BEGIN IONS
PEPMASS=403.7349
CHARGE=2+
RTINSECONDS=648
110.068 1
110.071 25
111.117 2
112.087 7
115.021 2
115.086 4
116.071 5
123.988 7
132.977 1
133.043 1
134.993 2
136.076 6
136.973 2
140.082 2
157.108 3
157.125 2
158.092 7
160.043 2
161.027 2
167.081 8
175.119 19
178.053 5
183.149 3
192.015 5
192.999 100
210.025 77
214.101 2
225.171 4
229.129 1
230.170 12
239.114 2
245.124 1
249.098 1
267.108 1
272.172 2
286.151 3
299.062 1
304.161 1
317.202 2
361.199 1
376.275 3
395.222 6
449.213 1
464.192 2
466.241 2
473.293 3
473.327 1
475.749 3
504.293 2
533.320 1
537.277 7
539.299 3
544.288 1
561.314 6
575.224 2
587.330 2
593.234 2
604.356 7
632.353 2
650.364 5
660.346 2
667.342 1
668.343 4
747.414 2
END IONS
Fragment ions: imm(R-NH3) = 112.087, imm(Y) = 136.076, y_1-H2O = 157.108, y_1-NH3 = 158.092, y_1 = 175.119, y_2-NH3 = 229.129, y_3-NH3 = 286.151, parent-NH3 2+ = 395.222, y_4-NH3 = 449.213, y_4 = 466.241, b_4 = 504.293, a_5 = 533.320, y_5 = 537.277, b_5-NH3 = 544.288, b_5 = 561.314, a_6 = 604.356, b_6 = 632.353, y_6 = 650.364
Top hit: RIAYGAR
Probability correct: 99%
PTMs: none
Calculated monoisotopic mass: 805.4559 Da
Precursor mass error: -0.8 ppm
Matched intensity: 22%
Backbone bonds with an ion: 6 of 6
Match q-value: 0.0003
Organism: Mus musculus
Observed mass: 805.455 Da
Order not shown by the fragments: none

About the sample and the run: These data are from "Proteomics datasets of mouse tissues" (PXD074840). Sample origin: Mus musculus. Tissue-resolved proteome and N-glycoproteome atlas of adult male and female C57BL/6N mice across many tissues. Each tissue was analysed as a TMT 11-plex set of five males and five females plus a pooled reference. Tissue lysis in RIPA, acetone precipitation, trypsin digestion, TMT11plex labelling, ZIC-HILIC glycopeptide enrichment; Vanquish Neo nanoLC, Orbitrap Exploris 240, DDA stepped HCD. Experimental condition: strain: C57BL/6N; sex: male and female mixed in TMT set. The protein sample was treated with trypsin for digestion. Fragmentation by HCD; spectra measured on Orbitrap Exploris 240.